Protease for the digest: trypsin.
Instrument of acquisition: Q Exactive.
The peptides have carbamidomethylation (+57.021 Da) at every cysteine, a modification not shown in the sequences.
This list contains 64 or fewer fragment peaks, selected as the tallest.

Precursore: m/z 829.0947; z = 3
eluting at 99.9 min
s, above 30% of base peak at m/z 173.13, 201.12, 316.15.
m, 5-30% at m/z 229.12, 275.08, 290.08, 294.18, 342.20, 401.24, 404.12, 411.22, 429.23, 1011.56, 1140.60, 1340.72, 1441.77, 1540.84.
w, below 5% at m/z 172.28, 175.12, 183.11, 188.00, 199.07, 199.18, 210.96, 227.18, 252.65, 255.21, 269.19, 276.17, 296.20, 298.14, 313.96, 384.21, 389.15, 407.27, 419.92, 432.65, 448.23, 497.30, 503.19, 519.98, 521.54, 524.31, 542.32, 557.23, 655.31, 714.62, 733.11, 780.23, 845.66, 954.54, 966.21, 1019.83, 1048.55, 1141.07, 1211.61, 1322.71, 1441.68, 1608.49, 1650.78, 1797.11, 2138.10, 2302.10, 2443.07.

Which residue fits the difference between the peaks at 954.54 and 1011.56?
The interval measures 57.02 and matches glycine (G), residue mass 57.02.

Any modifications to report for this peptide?
No, none.

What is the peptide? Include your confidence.
SLDLLNCEVTSIEGYRVEIFK [secure, 99%]

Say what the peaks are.
173.13 a2 | 183.11 b2-H2O | 199.18 internal LL-CO | 201.12 b2 | 227.18 internal LL | 229.12 internal LD | 275.08 internal NC | 276.17 y2-H2O | 290.08 internal CE | 294.18 y2 | 298.14 b3-H2O | 316.15 b3 | 342.20 internal LDL | 389.15 internal CEV | 401.24 a4 | 404.12 internal NCE | 407.27 y3 | 411.22 b4-H2O | 429.23 b4 | 503.19 internal NCEV | 524.31 b5-H2O | 542.32 b5 | 954.54 y7 | 1011.56 y8 | 1140.60 y9 | 1322.71 y11-H2O | 1340.72 y11 | 1441.77 y12 | 1540.84 y13

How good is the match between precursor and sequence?
Using the theoretical m/z of 829.0930, one obtains an error of +2.1 ppm.

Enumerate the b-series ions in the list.
b2, b3, b4 and b5.